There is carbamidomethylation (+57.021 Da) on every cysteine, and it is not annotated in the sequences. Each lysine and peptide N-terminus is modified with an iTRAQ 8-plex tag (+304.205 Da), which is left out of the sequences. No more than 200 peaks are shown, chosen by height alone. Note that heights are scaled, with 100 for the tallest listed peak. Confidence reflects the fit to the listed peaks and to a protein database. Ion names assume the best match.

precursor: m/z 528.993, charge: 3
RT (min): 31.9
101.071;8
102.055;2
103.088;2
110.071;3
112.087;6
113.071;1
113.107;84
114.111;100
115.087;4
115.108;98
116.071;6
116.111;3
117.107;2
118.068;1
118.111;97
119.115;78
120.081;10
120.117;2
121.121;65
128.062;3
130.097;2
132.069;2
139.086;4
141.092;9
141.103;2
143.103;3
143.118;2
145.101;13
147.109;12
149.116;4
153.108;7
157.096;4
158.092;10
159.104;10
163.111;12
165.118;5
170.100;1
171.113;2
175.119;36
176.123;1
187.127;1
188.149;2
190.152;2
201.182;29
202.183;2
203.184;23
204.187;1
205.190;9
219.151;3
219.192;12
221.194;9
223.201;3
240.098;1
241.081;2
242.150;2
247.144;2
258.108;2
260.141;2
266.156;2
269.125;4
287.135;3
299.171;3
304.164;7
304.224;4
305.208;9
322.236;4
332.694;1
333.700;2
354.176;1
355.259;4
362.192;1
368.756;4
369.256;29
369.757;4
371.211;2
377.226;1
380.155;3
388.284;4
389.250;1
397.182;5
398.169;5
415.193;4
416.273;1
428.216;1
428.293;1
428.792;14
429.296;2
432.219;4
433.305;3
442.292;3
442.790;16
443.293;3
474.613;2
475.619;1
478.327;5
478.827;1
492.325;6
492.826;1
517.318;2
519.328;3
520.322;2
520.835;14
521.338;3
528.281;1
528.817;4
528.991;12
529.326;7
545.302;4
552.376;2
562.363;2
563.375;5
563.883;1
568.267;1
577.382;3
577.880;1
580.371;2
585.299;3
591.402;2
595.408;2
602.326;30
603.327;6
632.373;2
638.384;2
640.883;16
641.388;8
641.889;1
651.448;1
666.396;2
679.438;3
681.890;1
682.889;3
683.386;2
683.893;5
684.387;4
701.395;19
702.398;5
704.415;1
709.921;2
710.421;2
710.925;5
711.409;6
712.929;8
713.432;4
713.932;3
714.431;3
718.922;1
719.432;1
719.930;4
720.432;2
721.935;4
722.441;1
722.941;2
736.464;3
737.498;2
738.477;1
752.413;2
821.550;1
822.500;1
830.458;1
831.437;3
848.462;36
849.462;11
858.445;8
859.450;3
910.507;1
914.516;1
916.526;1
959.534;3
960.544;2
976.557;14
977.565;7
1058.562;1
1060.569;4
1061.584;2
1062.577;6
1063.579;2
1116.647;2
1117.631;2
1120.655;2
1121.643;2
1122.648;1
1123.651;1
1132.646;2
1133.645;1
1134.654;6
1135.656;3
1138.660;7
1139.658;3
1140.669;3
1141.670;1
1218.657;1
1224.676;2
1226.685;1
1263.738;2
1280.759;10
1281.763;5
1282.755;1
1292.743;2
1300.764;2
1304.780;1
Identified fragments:
  175.12 y1 +R
  304.16 y2 +E
  432.22 y3 +Q
  545.30 y4 +L
  602.33 y5 +G
  701.40 y6 +V
  848.46 y7 +F
  737.50 b1 +K
  369.26 b1++
  442.79 b2++ +F
  492.33 b3++ +V
  520.84 b4++ +G
  577.38 b5++ +L
  158.09 y1-NH3
  287.14 y2-NH3
  415.19 y3-NH3
  585.30 y5-NH3
  830.46 y7-H2O
  831.44 y7-NH3
  528.99 parent+++
  299.17 int. GLQ
  428.22 int. GLQE
  101.07 immonium Q
  102.06 immonium E
  112.09 immonium R-NH3
  113.11 reporter
  114.11 reporter
  115.11 reporter
  116.11 reporter
  117.11 reporter
  118.11 reporter
  119.12 reporter
  120.12 reporter
  121.12 reporter
  176.12 y1 isotope
  369.76 b1++ isotope
  443.29 b2++ isotope
  492.83 b3++ isotope
  521.34 b4++ isotope
  529.33 parent+++ isotope
  577.88 b5++ isotope
  603.33 y5 isotope
  702.40 y6 isotope
  849.46 y7 isotope
Top candidate: KFVGLQER (prob. 0.99)
Mods: only the fixed ones

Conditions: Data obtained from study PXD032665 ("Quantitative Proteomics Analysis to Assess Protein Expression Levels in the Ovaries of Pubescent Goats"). This one is from Capra hircus. Recorded for this sample: strain: Anhui white goat; material: ovary; itraq mix: prepubertal and pubertal ovaries. Enzymatic digestion was performed using trypsin. Instrument of acquisition: Q Exactive HF.